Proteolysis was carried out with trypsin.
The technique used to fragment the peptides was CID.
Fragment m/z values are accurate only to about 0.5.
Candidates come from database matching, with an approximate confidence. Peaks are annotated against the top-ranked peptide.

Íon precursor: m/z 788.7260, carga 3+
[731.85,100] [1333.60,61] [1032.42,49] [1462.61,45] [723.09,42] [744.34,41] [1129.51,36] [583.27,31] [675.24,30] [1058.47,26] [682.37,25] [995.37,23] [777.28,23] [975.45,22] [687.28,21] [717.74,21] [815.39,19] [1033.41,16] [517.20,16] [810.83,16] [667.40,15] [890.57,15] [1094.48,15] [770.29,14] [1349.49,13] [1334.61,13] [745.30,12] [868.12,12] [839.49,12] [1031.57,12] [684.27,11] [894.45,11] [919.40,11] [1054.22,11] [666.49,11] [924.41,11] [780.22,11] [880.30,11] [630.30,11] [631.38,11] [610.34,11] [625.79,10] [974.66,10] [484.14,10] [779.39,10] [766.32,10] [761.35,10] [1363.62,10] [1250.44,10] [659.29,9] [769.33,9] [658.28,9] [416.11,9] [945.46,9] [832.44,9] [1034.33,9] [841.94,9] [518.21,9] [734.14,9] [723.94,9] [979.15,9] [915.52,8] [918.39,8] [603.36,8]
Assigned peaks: y4 416.11 | y5 +T 517.20 | y6 +L 630.30 | y7 +G 687.28 | y8 +G 744.34 | y9 +A 815.39 | y10 +C 918.39 | y11 +G 975.45 | y12 +G 1032.42 | y17^2 841.94 | y18^2 +P 890.57 | y21^2 +PDD 1054.22 | b10^2 610.34 | b15^2 810.83 | b16^2 +G 839.49 | b17^2 +G 868.12 | b18^2 +L 924.41 | b20^2 +TL 1031.57 | b7-H2O 777.28 | b14-H2O^2 766.32 | b18-H2O^2 915.52 | y8 iso1 745.30 | y12 iso1 1033.41
Candidate: EKPDDPLNYFIGGCAGGLTLGAR (0.98)
PTMs: none; Chemical formula: C104H162N28O33S; Bonds covered: 14 of 22; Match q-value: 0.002; Neutral mass: 2363.156 Da